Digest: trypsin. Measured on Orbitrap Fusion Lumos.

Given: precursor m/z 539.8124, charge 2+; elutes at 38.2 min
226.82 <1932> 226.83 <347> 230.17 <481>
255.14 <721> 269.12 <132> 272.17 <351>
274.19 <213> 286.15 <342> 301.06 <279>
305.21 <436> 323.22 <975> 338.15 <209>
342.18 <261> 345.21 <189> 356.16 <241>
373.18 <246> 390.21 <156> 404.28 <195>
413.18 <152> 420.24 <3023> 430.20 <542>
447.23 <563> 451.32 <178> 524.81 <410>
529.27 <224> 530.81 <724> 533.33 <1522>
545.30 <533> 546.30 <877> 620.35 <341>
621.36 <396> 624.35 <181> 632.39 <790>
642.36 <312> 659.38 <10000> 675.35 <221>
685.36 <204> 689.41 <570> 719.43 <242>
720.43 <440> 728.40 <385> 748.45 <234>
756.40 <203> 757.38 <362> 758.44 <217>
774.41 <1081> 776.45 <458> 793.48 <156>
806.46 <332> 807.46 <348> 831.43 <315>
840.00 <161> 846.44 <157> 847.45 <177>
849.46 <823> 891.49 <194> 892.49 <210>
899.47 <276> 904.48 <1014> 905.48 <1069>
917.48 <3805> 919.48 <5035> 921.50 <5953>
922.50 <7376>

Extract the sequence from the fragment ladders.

The precursor at m/z 539.8124 with charge 2+ has a neutral mass of 1077.610 Da.

Reading the y ions from the C-terminus, with water plus a proton (19.018) as the start:
y? 390.21: +371.19 = a gap, not read here
y? 447.23: +57.02 = G
y? 546.30: +99.07 = V
y? 659.38: +113.08 = L/I
From the end of the y ladder to the whole peptide (MH+): 419.24 = possibly D, after taking off the terminal +304.21

b ladder (N-terminus first), start = proton (1.007):
b1 420.24: +419.23 = possibly D, after taking off the terminal +304.21
b2 533.33: +113.09 = L/I
b3 632.39: +99.06 = V
b4 689.41: +57.02 = G
b5 776.45: +87.04 = S
Remainder from the last b ion to MH+ minus water: 284.16 = a gap that fits Q + R (order open)

Result: [419.23 Da]LVGS[284.16 Da], incomplete where a mass is shown. I and L are not distinguished.

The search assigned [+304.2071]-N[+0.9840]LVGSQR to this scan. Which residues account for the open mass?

419.23 = [+304.2071]-N[+0.9840] (calculated 419.234)
284.16 = QR (calculated 284.160)
Peptide mass: 1077.610 Da (calculated).

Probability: 99%
Peak annotations:
286.15 → y2-NH3
305.21 → tag ion
373.18 → y3-NH3
390.21 → y3
420.24 → b1
430.20 → y4-NH3
447.23 → y4
529.27 → y5-NH3
530.81 → precursor-H2O++
533.33 → b2
546.30 → y5
632.39 → b3
642.36 → y6-NH3
659.38 → y6
689.41 → b4
748.45 → a5
758.44 → b5-H2O
776.45 → b5